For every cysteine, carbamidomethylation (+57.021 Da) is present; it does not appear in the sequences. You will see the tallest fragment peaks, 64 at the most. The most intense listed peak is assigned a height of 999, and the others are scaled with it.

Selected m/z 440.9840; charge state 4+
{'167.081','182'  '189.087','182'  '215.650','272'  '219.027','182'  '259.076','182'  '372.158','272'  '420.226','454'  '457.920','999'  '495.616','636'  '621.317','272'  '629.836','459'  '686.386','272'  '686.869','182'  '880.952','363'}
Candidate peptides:
1. EM[+15.9949]IISEVRNNEVRR (prob. 90%)
Intensity explained: 78%
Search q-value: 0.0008
Protein match: Chaperone SurA (surA, P0ABZ8)
Organism: Escherichia coli
Observed mass: 1759.907 Da
Assigned peaks: y11^3 (457.920), y12^3 (495.616), y10^2 (629.836), y10^3 (420.226), y3^2 (215.650), b3-H2O (372.158), y10-NH3^2 (621.317), y11^2 (686.386), b2-H2O (259.076)

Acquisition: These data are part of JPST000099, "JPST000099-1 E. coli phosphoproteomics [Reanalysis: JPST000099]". Sample source (organism): Escherichia coli. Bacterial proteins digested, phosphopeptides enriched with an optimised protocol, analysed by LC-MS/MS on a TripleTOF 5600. Recorded for this sample: extract: phosphopeptide enrichment. The protease here was trypsin. Measurements were performed with TripleTOF 5600 as the instrument.